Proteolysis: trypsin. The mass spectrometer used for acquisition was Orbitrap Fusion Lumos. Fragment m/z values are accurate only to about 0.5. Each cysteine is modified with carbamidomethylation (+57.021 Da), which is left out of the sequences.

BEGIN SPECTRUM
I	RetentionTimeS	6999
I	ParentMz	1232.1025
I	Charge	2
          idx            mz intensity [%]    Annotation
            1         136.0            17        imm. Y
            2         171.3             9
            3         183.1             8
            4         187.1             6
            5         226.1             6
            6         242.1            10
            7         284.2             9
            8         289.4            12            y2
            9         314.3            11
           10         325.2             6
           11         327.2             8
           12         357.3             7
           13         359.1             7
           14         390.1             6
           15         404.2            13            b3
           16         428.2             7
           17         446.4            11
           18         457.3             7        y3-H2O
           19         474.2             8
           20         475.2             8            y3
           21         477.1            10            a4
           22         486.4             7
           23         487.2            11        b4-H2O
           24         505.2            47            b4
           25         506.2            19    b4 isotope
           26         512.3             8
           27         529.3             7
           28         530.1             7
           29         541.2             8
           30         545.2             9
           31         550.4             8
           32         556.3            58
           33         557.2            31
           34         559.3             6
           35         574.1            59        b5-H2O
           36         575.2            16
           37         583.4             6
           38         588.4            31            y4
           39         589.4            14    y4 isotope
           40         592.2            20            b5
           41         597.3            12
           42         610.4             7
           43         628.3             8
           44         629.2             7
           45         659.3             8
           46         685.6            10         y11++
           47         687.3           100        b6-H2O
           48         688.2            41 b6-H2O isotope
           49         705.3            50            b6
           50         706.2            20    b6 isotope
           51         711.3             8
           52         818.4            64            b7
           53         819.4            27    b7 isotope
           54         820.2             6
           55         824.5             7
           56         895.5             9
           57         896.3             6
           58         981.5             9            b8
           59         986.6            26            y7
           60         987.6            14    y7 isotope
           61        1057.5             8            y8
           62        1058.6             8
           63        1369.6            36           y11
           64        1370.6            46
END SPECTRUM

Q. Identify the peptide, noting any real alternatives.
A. [-17.0265]-QEYTSLLYIPSQAPWDLWNR (very high)

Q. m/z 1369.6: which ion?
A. The ion observed at m/z 1369.6 is y11. It represents the last 11 residues (PSQAPWDLWNR), charge 1+.